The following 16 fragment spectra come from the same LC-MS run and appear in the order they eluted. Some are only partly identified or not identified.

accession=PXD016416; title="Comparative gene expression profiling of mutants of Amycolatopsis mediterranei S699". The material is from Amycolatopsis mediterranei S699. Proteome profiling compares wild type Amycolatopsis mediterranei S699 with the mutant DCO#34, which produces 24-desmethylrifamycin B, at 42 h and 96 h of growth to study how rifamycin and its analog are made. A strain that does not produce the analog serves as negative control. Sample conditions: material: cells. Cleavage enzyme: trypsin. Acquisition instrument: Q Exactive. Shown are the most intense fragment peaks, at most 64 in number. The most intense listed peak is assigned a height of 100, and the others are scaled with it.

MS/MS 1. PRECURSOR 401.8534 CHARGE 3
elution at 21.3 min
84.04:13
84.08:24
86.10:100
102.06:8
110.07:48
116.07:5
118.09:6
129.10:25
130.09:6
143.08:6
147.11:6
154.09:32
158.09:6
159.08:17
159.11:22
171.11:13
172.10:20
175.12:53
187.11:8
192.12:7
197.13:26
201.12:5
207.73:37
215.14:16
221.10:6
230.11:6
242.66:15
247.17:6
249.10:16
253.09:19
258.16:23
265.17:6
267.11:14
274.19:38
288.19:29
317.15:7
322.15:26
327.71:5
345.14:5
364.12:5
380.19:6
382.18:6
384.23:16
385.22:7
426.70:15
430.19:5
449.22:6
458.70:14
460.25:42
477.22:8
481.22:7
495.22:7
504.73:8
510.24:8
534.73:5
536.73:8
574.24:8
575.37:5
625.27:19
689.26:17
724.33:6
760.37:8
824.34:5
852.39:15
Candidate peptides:
- VSTGAVDHDM(+15.99)R [secure]
Elemental formula: C47H78N16O19S
Precursor error: +2.8 ppm
Fragment ions: 175.12 -> y1 | 322.15 -> y2 | 574.24 -> y4 | 689.26 -> y5 | 345.14 -> y5^2 | 430.19 -> y7^2 | 458.70 -> y8^2 | 187.11 -> b2 | 158.09 -> y1-17 | 258.16 -> y2-64 | 510.24 -> y4-64 | 625.27 -> y5-64 | 724.33 -> y6-64 | 426.70 -> y8-64^2 | 159.11 -> a2 | 230.11 -> internal-TGA | 317.15 -> internal-STGA | 110.07 -> imm(H)

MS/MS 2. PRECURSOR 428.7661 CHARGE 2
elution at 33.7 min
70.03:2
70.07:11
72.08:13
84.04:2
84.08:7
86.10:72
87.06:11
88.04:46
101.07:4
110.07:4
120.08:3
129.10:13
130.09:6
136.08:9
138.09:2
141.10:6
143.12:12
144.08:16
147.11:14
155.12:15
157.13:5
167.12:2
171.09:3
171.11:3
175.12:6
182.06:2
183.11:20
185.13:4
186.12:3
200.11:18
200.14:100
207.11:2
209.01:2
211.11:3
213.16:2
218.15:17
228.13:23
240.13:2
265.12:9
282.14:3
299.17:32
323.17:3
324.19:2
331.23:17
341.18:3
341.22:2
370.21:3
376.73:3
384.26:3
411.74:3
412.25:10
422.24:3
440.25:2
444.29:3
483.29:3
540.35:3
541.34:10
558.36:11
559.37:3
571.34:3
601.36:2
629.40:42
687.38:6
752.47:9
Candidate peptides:
- NLAQVIAK [secure]
Elemental formula: C38H69N11O11
Precursor error: -0.2 ppm
Fragment ions: 147.11 -> y1 | 218.15 -> y2 | 331.23 -> y3 | 558.36 -> y5 | 629.40 -> y6 | 228.13 -> b2 | 299.17 -> b3 | 129.10 -> y1-18 | 130.09 -> y1-17 | 541.34 -> y5-17 | 211.11 -> b2-17 | 282.14 -> b3-17 | 87.06 -> a1 | 200.14 -> a2 | 157.13 -> internal-LA-28 | 185.13 -> internal-LA | 213.16 -> internal-VI | 341.22 -> internal-QVI | 412.25 -> internal-LAQV | 72.08 -> imm(V) | 84.04 -> imm(Q-17) | 84.08 -> imm(K-17) | 86.10 -> imm(L/I) | 101.07 -> imm(Q)

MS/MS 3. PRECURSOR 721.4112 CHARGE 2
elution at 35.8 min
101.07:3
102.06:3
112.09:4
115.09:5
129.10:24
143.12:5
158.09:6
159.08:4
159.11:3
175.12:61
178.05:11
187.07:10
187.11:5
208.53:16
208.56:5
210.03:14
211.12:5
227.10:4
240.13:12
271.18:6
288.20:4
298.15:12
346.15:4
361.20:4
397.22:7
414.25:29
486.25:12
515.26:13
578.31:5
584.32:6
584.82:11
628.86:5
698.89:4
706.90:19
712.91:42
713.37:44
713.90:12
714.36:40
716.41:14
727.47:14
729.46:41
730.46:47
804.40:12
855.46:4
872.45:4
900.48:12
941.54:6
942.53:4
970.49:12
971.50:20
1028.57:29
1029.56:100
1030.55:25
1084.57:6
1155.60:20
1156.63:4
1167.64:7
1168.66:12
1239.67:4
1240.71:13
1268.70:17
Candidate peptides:
- VSARPSDSVALALR [probable]
Elemental formula: C61H108N20O20
Precursor error: +2.1 ppm
Fragment ions: 175.12 -> y1 | 288.20 -> y2 | 729.46 -> y7 | 1028.57 -> y10 | 187.11 -> b2 | 414.25 -> b4 | 970.49 -> b10 | 158.09 -> y1-17 | 271.18 -> y2-17 | 1167.64 -> y11-17 | 584.32 -> y11-17^2 | 240.13 -> b3-18 | 397.22 -> b4-17 | 159.11 -> a2 | 112.09 -> imm(R-17)

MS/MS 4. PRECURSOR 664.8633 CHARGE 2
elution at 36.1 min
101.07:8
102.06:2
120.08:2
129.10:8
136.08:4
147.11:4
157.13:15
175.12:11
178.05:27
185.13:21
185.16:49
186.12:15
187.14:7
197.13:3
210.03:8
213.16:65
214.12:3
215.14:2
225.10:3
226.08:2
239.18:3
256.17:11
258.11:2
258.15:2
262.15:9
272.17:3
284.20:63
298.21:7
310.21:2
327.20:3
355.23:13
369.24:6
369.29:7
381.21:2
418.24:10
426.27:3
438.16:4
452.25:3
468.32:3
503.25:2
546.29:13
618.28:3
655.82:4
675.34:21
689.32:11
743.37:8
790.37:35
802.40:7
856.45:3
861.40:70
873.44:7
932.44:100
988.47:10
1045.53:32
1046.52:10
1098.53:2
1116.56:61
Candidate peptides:
- VLALAADEQGVSR [secure]
Elemental formula: C56H97N17O20
Precursor error: +1.9 ppm
Fragment ions: 175.12 -> y1 | 262.15 -> y2 | 418.24 -> y4 | 546.29 -> y5 | 675.34 -> y6 | 790.37 -> y7 | 861.40 -> y8 | 932.44 -> y9 | 1045.53 -> y10 | 1116.56 -> y11 | 213.16 -> b2 | 284.20 -> b3 | 468.32 -> b5 | 185.16 -> a2 | 157.13 -> internal-LA-28 | 185.13 -> internal-LA | 256.17 -> internal-ALA | 258.11 -> internal-EQ | 298.21 -> internal-LAL | 327.20 -> internal-ALAA | 101.07 -> imm(Q) | 102.06 -> imm(E)
Probable co-eluting peptide: NVQDAIADAEQR (2+, m/z 665.32): 214.12 -> b2 | 503.25 -> y4 | 618.28 -> y5 | 689.32 -> y6 | 802.40 -> y7 | 873.44 -> y8 | 988.47 -> y9

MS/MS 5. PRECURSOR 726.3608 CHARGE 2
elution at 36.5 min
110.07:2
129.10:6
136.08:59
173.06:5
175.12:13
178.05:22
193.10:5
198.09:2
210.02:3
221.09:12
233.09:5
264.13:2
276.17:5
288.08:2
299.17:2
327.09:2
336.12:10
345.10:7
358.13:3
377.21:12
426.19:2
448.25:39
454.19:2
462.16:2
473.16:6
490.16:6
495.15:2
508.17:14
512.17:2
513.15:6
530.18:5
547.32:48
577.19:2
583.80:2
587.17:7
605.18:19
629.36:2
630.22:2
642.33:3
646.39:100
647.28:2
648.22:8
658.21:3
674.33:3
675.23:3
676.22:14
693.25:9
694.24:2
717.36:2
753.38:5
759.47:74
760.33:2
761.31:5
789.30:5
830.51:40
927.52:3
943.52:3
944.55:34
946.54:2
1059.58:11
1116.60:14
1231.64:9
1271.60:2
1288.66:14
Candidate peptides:
- YGDGDNAIVVATTR [secure]
Elemental formula: C61H98N18O23
Precursor error: +1.3 ppm
Fragment ions: 175.12 -> y1 | 276.17 -> y2 | 377.21 -> y3 | 448.25 -> y4 | 547.32 -> y5 | 646.39 -> y6 | 759.47 -> y7 | 830.51 -> y8 | 944.55 -> y9 | 1059.58 -> y10 | 1116.60 -> y11 | 1231.64 -> y12 | 1288.66 -> y13 | 221.09 -> b2 | 336.12 -> b3 | 508.17 -> b5 | 693.25 -> b7 | 629.36 -> y6-17 | 927.52 -> y9-17 | 490.16 -> b5-18 | 605.18 -> b6-17 | 675.23 -> b7-18 | 676.22 -> b7-17 | 789.30 -> b8-17 | 193.10 -> a2 | 717.36 -> parent-18^2 | 173.06 -> internal-GD | 288.08 -> internal-DGD | 299.17 -> internal-NAI | 345.10 -> internal-GDGD | 358.13 -> internal-GDNA | 136.08 -> imm(Y)

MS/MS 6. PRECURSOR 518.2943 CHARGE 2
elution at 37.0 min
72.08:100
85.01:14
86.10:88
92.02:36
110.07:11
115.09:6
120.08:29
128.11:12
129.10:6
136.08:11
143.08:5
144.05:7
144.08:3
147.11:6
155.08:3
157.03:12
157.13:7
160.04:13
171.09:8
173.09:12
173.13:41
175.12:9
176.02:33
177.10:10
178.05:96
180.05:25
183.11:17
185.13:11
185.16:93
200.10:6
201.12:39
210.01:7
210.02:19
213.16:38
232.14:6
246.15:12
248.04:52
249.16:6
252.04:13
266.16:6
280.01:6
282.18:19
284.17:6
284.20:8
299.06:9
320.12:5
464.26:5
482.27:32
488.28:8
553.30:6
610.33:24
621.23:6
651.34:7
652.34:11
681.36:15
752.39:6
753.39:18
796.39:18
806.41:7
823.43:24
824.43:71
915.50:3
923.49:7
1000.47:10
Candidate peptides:
- LVATYLEAR [secure]
Elemental formula: C47H78N12O14
Precursor error: -1.9 ppm
Fragment ions: 175.12 -> y1 | 246.15 -> y2 | 488.28 -> y4 | 651.34 -> y5 | 752.39 -> y6 | 823.43 -> y7 | 213.16 -> b2 | 284.20 -> b3 | 185.16 -> a2 | 72.08 -> imm(V) | 86.10 -> imm(L/I) | 136.08 -> imm(Y)
Probable co-eluting peptide: VTVIAAGFDAGAPTHK (3+, m/z 518.95): 147.11 -> y1 | 201.12 -> b2 | 284.17 -> y2 | 482.27 -> y4 | 610.33 -> y6 | 681.36 -> y7 | 796.39 -> y8

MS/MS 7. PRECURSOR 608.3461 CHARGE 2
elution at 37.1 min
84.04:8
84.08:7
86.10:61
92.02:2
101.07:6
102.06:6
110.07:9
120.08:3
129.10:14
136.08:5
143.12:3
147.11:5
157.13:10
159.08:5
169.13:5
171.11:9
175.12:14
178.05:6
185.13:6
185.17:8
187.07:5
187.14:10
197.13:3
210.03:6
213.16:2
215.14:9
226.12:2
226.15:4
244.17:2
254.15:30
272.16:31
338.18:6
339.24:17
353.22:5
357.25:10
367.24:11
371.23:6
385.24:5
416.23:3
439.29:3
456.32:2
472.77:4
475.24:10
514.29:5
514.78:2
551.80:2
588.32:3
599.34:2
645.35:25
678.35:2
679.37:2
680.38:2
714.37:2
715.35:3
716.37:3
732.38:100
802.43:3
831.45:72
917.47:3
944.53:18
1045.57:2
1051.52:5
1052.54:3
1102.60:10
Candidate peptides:
- LGTLVSGIHYR [secure]
Elemental formula: C55H90N16O15
Precursor error: +0.4 ppm
Fragment ions: 175.12 -> y1 | 338.18 -> y2 | 475.24 -> y3 | 588.32 -> y4 | 645.35 -> y5 | 732.38 -> y6 | 831.45 -> y7 | 416.23 -> y7^2 | 944.53 -> y8 | 472.77 -> y8^2 | 1045.57 -> y9 | 1102.60 -> y10 | 551.80 -> y10^2 | 171.11 -> b2 | 272.16 -> b3 | 385.24 -> b4 | 714.37 -> y6-18 | 715.35 -> y6-17 | 514.29 -> y9-18^2 | 514.78 -> y9-17^2 | 254.15 -> b3-18 | 367.24 -> b4-18 | 143.12 -> a2 | 244.17 -> a3 | 599.34 -> parent-18^2 | 159.08 -> internal-GT | 185.17 -> internal-LV-28 | 187.14 -> internal-TL-28 | 197.13 -> internal-TL-18 | 213.16 -> internal-LV | 215.14 -> internal-TL | 371.23 -> internal-GTLV | 86.10 -> imm(L/I) | 110.07 -> imm(H) | 136.08 -> imm(Y)

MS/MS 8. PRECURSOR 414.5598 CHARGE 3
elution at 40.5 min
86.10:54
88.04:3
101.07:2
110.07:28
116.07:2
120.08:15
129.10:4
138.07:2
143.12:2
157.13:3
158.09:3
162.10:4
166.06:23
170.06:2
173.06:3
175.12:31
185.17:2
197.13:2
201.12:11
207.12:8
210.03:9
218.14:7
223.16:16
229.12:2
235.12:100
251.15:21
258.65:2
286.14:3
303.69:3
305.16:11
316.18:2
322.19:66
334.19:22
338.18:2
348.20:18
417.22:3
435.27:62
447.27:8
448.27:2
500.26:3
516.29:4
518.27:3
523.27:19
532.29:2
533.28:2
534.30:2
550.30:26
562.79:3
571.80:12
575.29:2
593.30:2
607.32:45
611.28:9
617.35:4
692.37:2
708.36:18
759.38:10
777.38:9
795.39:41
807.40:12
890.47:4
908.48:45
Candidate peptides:
- VPHISTGDLFR [secure]
Elemental formula: C56H88N16O16
Precursor error: +0.9 ppm
Fragment ions: 175.12 -> y1 | 322.19 -> y2 | 435.27 -> y3 | 218.14 -> y3^2 | 550.30 -> y4 | 607.32 -> y5 | 708.36 -> y6 | 795.39 -> y7 | 908.48 -> y8 | 523.27 -> y9^2 | 571.80 -> y10^2 | 197.13 -> b2 | 334.19 -> b3 | 447.27 -> b4 | 534.30 -> b5 | 692.37 -> b7 | 807.40 -> b8 | 158.09 -> y1-17 | 305.16 -> y2-17 | 532.29 -> y4-18 | 533.28 -> y4-17 | 777.38 -> y7-18 | 890.47 -> y8-18 | 562.79 -> y10-18^2 | 316.18 -> b3-18 | 516.29 -> b5-18 | 258.65 -> b5-18^2 | 617.35 -> b6-18 | 173.06 -> internal-GD | 201.12 -> internal-IS | 207.12 -> internal-PH-28 | 223.16 -> internal-HI-28 | 229.12 -> internal-DL | 235.12 -> internal-PH | 251.15 -> internal-HI | 286.14 -> internal-GDL | 338.18 -> internal-HIS | 348.20 -> internal-PHI | 593.30 -> internal-PHISTG | 86.10 -> imm(L/I) | 88.04 -> imm(D) | 110.07 -> imm(H) | 120.08 -> imm(F)

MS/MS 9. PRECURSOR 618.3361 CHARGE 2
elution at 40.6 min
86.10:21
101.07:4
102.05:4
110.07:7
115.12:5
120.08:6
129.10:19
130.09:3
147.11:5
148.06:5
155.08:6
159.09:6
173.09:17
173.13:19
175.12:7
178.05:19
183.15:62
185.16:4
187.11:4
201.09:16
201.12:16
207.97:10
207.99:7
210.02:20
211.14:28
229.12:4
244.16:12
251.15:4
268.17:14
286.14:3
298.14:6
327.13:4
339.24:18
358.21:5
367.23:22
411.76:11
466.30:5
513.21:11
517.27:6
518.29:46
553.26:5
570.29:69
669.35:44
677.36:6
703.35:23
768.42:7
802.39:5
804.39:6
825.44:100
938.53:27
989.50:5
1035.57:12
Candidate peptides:
- AEPLGVVPDNPK [secure]
Elemental formula: C55H90N14O18
Precursor error: +1.5 ppm
Fragment ions: 147.11 -> y1 | 244.16 -> y2 | 358.21 -> y3 | 570.29 -> y5 | 669.35 -> y6 | 768.42 -> y7 | 825.44 -> y8 | 938.53 -> y9 | 1035.57 -> y10 | 518.29 -> y10^2 | 201.09 -> b2 | 298.14 -> b3 | 129.10 -> y1-18 | 130.09 -> y1-17 | 553.26 -> y5-17 | 173.09 -> a2 | 183.15 -> internal-PL-28 | 211.14 -> internal-PL | 268.17 -> internal-PLG | 327.13 -> internal-PDN | 367.23 -> internal-PLGV | 466.30 -> internal-PLGVV | 86.10 -> imm(L/I) | 102.05 -> imm(E)

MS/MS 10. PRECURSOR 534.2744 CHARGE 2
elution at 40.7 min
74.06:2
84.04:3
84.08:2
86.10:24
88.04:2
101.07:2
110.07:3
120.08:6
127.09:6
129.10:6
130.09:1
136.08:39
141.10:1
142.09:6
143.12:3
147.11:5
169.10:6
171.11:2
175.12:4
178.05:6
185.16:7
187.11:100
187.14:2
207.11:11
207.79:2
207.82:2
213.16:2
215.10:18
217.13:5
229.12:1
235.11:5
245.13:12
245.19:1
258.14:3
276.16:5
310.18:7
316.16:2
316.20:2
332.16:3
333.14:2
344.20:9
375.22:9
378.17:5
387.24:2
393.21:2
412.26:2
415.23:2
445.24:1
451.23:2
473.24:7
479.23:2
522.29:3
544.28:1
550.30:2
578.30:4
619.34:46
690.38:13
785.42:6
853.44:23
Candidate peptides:
- DVYAPFVEK [secure]
Elemental formula: C51H74N10O15
Precursor error: +0.7 ppm
Fragment ions: 147.11 -> y1 | 276.16 -> y2 | 375.22 -> y3 | 522.29 -> y4 | 619.34 -> y5 | 310.18 -> y5^2 | 690.38 -> y6 | 853.44 -> y7 | 215.10 -> b2 | 378.17 -> b3 | 129.10 -> y1-18 | 130.09 -> y1-17 | 258.14 -> y2-18 | 88.04 -> a1 | 187.11 -> a2 | 141.10 -> internal-AP-28 | 169.10 -> internal-AP | 207.11 -> internal-YA-28 | 217.13 -> internal-PF-28 | 229.12 -> internal-VE | 235.11 -> internal-YA | 245.13 -> internal-PF | 316.16 -> internal-APF | 332.16 -> internal-YAP | 344.20 -> internal-PFV | 415.23 -> internal-APFV | 473.24 -> internal-PFVE | 479.23 -> internal-YAPF | 84.04 -> imm(E-18) | 84.08 -> imm(K-17) | 120.08 -> imm(F) | 136.08 -> imm(Y)

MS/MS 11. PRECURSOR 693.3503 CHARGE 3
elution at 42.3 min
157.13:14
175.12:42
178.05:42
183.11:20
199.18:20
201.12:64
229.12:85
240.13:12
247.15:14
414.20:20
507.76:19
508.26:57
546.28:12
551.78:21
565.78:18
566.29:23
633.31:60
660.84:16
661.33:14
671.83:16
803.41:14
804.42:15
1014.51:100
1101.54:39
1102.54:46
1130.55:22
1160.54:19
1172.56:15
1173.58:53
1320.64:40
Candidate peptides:
- LDSSGTVVFASPNGLSAYHR [probable]
Elemental formula: C91H140N26O30
Precursor error: +3.0 ppm
Fragment ions: 175.12 -> y1 | 546.28 -> y4 | 633.31 -> y5 | 803.41 -> y7 | 1014.51 -> y9 | 507.76 -> y9^2 | 1101.54 -> y10 | 229.12 -> b2 | 201.12 -> a2 | 247.15 -> internal-VF | 1102.54 -> y10 M+1

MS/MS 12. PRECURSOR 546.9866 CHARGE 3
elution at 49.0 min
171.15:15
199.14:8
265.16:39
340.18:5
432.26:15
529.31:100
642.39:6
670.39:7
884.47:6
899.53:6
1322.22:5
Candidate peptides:
- VVTPELTGSLLPGVTR [probable]
Elemental formula: C73H127N19O23
Precursor error: +1.7 ppm
Fragment ions: 432.26 -> y4 | 529.31 -> y5 | 265.16 -> y5^2 | 642.39 -> y6 | 899.53 -> y9 | 199.14 -> b2 | 884.47 -> b9 | 171.15 -> a2 | 340.18 -> internal-PEL

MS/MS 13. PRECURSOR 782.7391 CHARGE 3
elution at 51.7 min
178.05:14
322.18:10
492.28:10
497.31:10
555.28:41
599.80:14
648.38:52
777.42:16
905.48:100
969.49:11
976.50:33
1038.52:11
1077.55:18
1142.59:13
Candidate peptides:
- LLGNVGSAADASAAATAGAEGVGLFR [probable]
Elemental formula: C100H164N30O35
Precursor error: -0.9 ppm
Fragment ions: 322.18 -> y2 | 492.28 -> y4 | 648.38 -> y6 | 777.42 -> y7 | 905.48 -> y9 | 976.50 -> y10 | 1077.55 -> y11 | 497.31 -> b5 | 969.49 -> b11 | 1038.52 -> b12-18

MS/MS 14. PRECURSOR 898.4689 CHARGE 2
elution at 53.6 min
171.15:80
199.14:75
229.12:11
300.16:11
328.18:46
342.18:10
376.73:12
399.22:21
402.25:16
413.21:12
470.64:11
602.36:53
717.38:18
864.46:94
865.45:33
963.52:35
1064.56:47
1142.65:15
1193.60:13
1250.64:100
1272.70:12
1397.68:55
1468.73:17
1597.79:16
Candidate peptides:
- VVEAFGETVFDTVINR [secure]
Elemental formula: C81H126N20O26
Precursor error: +4.5 ppm
Fragment ions: 402.25 -> y3 | 602.36 -> y5 | 717.38 -> y6 | 864.46 -> y7 | 963.52 -> y8 | 1064.56 -> y9 | 1193.60 -> y10 | 1250.64 -> y11 | 1397.68 -> y12 | 1468.73 -> y13 | 1597.79 -> y14 | 199.14 -> b2 | 328.18 -> b3 | 399.22 -> b4 | 171.15 -> a2 | 229.12 -> internal-VE | 300.16 -> internal-VEA

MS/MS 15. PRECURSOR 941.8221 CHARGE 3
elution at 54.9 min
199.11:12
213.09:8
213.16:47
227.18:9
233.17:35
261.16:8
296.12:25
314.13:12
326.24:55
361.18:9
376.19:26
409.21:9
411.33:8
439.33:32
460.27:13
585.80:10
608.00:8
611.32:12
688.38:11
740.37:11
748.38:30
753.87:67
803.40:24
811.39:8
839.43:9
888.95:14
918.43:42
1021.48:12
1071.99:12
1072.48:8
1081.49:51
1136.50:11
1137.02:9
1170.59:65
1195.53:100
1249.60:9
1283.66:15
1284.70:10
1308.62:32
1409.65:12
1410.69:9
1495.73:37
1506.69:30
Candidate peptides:
- IVLLLETGEESGSPDLPAYVEHLADR [probable]
Elemental formula: C125H199N31O43
Precursor error: +3.8 ppm
Fragment ions: 361.18 -> y3 | 611.32 -> y5 | 740.37 -> y6 | 839.43 -> y7 | 1170.59 -> y10 | 585.80 -> y10^2 | 1283.66 -> y11 | 1495.73 -> y13 | 748.38 -> y13^2 | 1021.48 -> y19^2 | 1071.99 -> y20^2 | 1136.50 -> y21^2 | 1249.60 -> y23^2 | 213.16 -> b2 | 326.24 -> b3 | 439.33 -> b4 | 811.39 -> y15-18^2 | 411.33 -> a4

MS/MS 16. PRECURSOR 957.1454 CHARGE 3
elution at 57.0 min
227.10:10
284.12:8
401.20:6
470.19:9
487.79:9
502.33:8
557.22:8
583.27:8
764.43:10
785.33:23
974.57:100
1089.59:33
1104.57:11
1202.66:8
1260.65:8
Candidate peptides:
- ASLEQPADGEIPESENLDPLFDTLLR [uncertain]
Fragment ions: 502.33 -> y4 | 764.43 -> y6 | 974.57 -> y8 | 487.79 -> y8^2 | 1089.59 -> y9 | 401.20 -> b4 | 227.10 -> internal-PE | 284.12 -> internal-PAD | 470.19 -> internal-PADGE | 557.22 -> internal-PESEN | 583.27 -> internal-PADGEI